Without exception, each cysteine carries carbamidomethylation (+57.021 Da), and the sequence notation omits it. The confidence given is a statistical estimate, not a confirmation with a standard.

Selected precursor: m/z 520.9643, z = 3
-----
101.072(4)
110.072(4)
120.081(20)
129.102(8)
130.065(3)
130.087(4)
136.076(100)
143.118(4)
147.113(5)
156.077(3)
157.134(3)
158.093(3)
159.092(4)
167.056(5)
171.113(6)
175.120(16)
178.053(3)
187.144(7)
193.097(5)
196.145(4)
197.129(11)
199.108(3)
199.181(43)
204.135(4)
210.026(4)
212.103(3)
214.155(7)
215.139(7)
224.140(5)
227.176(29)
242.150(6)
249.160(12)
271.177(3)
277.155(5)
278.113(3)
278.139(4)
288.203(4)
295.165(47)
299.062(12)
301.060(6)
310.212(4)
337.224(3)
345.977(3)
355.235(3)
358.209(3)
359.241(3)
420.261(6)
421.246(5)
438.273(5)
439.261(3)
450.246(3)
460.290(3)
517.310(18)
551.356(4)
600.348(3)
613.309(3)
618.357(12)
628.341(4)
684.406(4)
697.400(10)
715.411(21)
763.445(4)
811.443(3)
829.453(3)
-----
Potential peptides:
  QLLTLYNPTGTALR	0.99
Precursor error: +2.5 ppm
From protein: Motile sperm domain-containing protein 3 (MOSPD3, O75425)
Organism: Homo sapiens
Residues whose order the peaks leave open: Q1-L2, T4-Y6
Labelled peaks: 101.07 a1, 136.08 Y immonium, 158.09 y1-17, 171.11 internal PT-28, 175.12 y1, 187.14 internal LT-28, 197.13 internal LT-18, 199.11 internal PT, 199.18 internal LL-28, 212.10 internal NP, 214.16 a2, 215.14 internal LT, 224.14 b2-18, 227.18 internal LL, 242.15 b2, 249.16 internal LY-28, 271.18 y2-17, 277.16 internal LY, 278.11 internal YN, 288.20 y2, 337.22 b3-18, 355.24 b3, 358.21 y7^2+, 359.24 y3, 438.27 b4-18, 460.29 y4, 517.31 y5, 551.36 b5-18, 600.35 y6-18, 618.36 y6, 697.40 y7-18, 715.41 y7, 811.44 y8-18, 829.45 y8

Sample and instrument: Sample species: Homo sapiens. Sample details: material: ejaculated spermatozoa. For digestion, trypsin was used. Spectra were acquired by HCD fragmentation.